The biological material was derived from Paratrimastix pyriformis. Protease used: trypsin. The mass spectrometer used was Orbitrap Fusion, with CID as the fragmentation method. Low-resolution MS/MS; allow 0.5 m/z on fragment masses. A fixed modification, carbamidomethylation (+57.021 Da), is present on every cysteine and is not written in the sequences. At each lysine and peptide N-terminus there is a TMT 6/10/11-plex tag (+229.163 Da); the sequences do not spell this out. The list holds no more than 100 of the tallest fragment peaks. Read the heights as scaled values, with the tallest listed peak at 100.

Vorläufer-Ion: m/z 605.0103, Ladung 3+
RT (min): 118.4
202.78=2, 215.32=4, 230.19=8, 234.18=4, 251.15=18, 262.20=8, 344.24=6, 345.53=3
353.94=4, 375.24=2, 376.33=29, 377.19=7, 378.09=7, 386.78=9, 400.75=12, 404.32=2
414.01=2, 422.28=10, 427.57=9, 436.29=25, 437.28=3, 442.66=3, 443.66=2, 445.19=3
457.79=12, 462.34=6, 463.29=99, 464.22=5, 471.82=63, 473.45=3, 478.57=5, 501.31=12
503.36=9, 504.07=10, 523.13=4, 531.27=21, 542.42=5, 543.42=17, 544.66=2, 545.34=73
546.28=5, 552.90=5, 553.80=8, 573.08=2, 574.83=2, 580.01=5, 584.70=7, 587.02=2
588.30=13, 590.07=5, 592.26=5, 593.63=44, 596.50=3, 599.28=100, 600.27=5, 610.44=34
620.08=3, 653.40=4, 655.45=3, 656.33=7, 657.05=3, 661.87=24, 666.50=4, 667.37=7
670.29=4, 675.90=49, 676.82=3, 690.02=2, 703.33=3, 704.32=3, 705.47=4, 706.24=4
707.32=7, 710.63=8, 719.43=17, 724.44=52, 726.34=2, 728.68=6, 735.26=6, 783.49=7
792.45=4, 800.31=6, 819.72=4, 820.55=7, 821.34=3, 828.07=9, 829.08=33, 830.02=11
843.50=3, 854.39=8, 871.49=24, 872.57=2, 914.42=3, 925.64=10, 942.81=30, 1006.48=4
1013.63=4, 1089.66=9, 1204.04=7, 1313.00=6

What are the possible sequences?
RDWIAAFNFSK
P(correct): 99%

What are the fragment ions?
y1 376.33
y2 463.29
y3 610.44
y4 724.44
y7 1013.63
y9++ 657.05
b2 501.31
b2++ 251.15
b4++ 400.75
b7 1089.66
b7++ 545.34
b9++ 675.90
b10++ 719.43
b4-NH3 783.49
b8-H2O++ 593.63
y5++ or b5++ 436.29
y6++ or b6++ 471.82
y5-NH3 or b5-NH3 854.39
y5 or b5 871.49
prec-H2O+++ 599.28
y1 M+1 377.19
y2 M+1 464.22